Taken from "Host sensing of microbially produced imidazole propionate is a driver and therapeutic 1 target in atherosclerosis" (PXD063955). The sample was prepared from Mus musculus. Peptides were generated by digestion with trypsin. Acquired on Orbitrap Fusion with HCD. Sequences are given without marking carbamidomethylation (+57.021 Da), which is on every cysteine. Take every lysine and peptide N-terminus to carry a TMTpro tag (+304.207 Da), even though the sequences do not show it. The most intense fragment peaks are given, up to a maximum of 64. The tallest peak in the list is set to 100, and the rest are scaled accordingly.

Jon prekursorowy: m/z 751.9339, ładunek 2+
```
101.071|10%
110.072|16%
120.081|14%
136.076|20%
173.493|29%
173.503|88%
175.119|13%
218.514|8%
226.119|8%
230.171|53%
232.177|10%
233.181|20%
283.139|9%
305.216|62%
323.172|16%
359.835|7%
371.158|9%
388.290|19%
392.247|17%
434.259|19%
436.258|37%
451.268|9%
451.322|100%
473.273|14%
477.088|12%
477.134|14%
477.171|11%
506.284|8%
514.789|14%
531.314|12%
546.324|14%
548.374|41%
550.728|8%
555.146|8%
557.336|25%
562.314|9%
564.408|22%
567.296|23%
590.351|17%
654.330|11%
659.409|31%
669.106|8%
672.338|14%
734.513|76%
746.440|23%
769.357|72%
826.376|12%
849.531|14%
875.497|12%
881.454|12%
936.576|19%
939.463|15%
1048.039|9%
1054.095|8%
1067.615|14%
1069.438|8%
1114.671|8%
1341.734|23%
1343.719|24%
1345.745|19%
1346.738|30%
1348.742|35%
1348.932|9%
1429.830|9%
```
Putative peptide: MMSN[Deamidated]GILK
Chance of being right: 0.99
Mods: deamidation on N4
Calculated monoisotopic mass: 1501.8494 Da
Error: +2.6 ppm
Share of listed intensity explained: 34%
Neutral mass: 1501.853 Da
Stretches of unproven order: none
Fragment ions: 305.216 is whole tag | 436.258 is b1 | 451.322 is y1 | 564.408 is y2 | 567.296 is b2 | 654.330 is b3 | 734.513 is y4 | 769.357 is b4 | 826.376 is b5 | 936.576 is y6 | 939.463 is b6 | 1067.615 is y7